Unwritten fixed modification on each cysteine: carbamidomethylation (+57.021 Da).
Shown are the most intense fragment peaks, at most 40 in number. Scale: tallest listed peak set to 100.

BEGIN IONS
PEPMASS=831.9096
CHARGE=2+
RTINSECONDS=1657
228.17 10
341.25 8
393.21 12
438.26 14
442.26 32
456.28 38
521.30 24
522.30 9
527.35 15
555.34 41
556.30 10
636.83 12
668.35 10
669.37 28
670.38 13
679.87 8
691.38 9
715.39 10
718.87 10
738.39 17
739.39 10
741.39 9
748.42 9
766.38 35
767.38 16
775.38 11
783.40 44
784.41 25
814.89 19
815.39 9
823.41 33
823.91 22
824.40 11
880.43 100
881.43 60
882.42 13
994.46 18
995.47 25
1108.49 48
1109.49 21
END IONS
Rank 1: INLDVNNPDFKAGVM[Oxidation]
Confidence in the match: 99%
Chemical formula: C72H115N19O24S; Calculated monoisotopic mass: 1661.8083 Da; Bond coverage: 11 of 14; Cleavage: one end was not made by the enzyme
Ion assignments:
  228.17 b2
  341.25 b3
  393.21 y4
  438.26 b4-H2O
  456.28 b4
  521.30 y5
  522.30 y5 iso1
  527.35 a5
  555.34 b5
  556.30 b5 iso1
  668.35 y6
  669.37 b6
  670.38 b6 iso1
  775.38 y14²⁺
  783.40 y7
  784.41 y7 iso1
  880.43 y8
  881.43 y8 iso1
  994.46 y9
  995.47 b9
  1108.49 y10
  1109.49 y10 iso1

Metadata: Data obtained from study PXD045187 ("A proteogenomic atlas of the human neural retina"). Organism: Homo sapiens. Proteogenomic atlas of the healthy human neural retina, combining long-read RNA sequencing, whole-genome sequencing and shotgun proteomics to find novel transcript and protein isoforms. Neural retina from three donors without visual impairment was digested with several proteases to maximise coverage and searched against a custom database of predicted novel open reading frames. Sample conditions: material: neural retina; clinical group: healthy (no visual impairment). Digested with chymotrypsin. Spectra from timsTOF Pro 2. Fragment masses are of low resolution, good to about 0.5 m/z.